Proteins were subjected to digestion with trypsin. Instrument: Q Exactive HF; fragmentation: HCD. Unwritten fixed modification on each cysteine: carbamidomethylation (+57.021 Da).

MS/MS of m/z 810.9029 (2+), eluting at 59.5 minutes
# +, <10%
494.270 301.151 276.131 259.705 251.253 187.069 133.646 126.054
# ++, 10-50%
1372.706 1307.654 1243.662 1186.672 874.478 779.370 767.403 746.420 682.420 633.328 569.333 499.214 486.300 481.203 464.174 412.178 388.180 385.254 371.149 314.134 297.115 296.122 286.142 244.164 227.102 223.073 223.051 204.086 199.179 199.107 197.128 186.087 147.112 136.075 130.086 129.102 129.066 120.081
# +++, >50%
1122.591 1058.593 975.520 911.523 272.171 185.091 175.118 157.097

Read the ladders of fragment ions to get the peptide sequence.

The precursor m/z of 810.9029 at charge 2+ translates to a neutral mass of 1619.791 Da.

Reading from the C-terminal end, the y series starts at water plus a proton (19.018):
y1 175.118: +156.100 = R
y2 272.171: +97.053 = P
y3 385.254: +113.083 = L/I
y4 486.300: +101.046 = T
y5 633.328: +147.028 = M(+15.99)
y6 746.420: +113.092 = L/I
y7 874.478: +128.058 = Q
y8 975.520: +101.042 = T
y9 1122.591: +147.071 = F
y11 1307.654: +185.063 = possibly A + N, or G + Q
What remains between the final y ion and the whole peptide (MH+)? 313.14 = an unresolved gap

Starting from a proton (1.007), the b series reads from the N-terminus:
b2 185.091: +184.084 = possibly P + S
b3 314.134: +129.043 = E
b4 371.149: +57.015 = G
b5 499.214: +128.065 = Q

That gives [gap 184.084]EGQFTQLM(ox)TLPR; these steps do not settle the rest. L is written for L/I.

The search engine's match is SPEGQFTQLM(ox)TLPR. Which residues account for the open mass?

Gap 184.084 -> SP (184.085)
Whole peptide: calculated 1619.798 Da, measured 1619.791.

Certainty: firm
Annotation:
mz,ion
120.081,immonium F
157.097,a2
175.118,y1
185.091,b2
186.087,int(GQ)
187.069,int(EG)
199.107,int(PE-CO)
227.102,int(PE)
272.171,y2
276.131,int(QF)
286.142,a3
296.122,b3-H2O
314.134,b3
371.149,b4
385.254,y3
412.178,int(PEGQ)
481.203,b5-H2O
486.300,y4
499.214,b5
633.328,y5
682.420,y6-CH4SO
746.420,y6
874.478,y7
911.523,y8-CH4SO
975.520,y8
1058.593,y9-CH4SO
1122.591,y9
1307.654,y11